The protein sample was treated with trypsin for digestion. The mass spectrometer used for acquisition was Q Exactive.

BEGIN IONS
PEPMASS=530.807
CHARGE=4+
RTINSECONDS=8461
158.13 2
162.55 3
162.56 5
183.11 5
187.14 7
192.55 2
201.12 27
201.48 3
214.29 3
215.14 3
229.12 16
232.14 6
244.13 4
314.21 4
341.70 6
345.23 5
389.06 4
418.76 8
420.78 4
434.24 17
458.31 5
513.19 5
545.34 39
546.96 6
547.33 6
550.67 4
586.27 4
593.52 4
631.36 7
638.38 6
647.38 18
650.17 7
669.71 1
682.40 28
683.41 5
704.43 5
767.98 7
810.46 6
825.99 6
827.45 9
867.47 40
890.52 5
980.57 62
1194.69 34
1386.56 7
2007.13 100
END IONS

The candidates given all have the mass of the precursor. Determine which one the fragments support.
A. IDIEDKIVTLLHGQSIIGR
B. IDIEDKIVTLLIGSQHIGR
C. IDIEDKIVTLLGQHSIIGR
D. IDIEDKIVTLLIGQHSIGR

C
Ion matches (b and y): 18 for A, 16 for B, 21 for C and 16 for D.

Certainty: 0.99
Assigned peaks: 2007.13 y18, 980.57 y9, 867.47 y8, 545.34 y5, 1194.69 y11, 682.40 y6, 201.12 a2, 647.38 y12++, 434.24 y8++, 229.12 b2, 827.45 b7, 767.98 y14++, 631.36 y17+++, 341.70 y6++, 638.38 y12-H2O++, 810.46 y7, 232.14 y2, 547.33 y10++, 458.31 y4, 345.23 y3, 550.67 y15+++, 586.27 b5, 244.13 internal DK, 314.21 a3, 669.71 y18+++